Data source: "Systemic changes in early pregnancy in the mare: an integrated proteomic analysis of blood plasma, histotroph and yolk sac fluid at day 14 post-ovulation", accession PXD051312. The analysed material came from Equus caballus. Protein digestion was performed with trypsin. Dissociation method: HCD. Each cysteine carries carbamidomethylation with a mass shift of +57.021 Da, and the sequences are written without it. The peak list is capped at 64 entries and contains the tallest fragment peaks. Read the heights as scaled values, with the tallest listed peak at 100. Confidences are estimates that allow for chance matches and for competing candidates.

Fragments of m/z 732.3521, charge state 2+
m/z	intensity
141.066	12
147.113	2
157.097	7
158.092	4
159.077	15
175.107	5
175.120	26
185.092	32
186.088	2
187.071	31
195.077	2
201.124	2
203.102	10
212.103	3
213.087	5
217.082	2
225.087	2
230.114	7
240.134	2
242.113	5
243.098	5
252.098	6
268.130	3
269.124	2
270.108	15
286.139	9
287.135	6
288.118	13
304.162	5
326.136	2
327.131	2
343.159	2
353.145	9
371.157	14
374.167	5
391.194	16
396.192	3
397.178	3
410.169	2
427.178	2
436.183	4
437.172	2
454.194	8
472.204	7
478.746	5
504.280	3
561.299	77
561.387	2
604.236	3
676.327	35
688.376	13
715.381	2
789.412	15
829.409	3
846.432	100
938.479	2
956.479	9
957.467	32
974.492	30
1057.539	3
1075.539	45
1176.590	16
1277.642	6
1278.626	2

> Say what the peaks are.
m/z 175.120: y1+ +R
m/z 304.162: y2+ +E
m/z 391.194: y3+ +S
m/z 504.280: y4+ +L
m/z 561.299: y5+ +G
m/z 676.327: y6+ +D
m/z 789.412: y7+ +L
m/z 846.432: y8+ +G
m/z 974.492: y9+ +Q
m/z 1075.539: y10+ +T
m/z 1176.590: y11+ +T
m/z 1277.642: y12+ +T
m/z 187.071: b2+ +GE
m/z 288.118: b3+ +T
m/z 158.092: y1-NH3+
m/z 287.135: y2-NH3+
m/z 374.167: y3-NH3+
m/z 829.409: y8-NH3+
m/z 956.479: y9-H2O+
m/z 957.467: y9-NH3+
m/z 478.746: y9-H2O++
m/z 270.108: b3-H2O+
m/z 371.157: b4-H2O+
m/z 472.204: b5-H2O+
m/z 159.077: a2+
m/z 175.107: int TT-CO
m/z 185.092: int TT-H2O
m/z 186.088: int QG
m/z 201.124: int LS
m/z 203.102: int TT
m/z 212.103: int TQ-H2O
m/z 217.082: int SE
m/z 230.114: int TQ
m/z 286.139: int GLD
m/z 343.159: int GLDG

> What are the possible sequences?
1. GETTTQGLDGLSER: very strong

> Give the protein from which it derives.
Fructose-bisphosphate aldolase (ALDOA, A0A3Q2L254), residues 165 to 178; it is shared, with other genes numbering 2.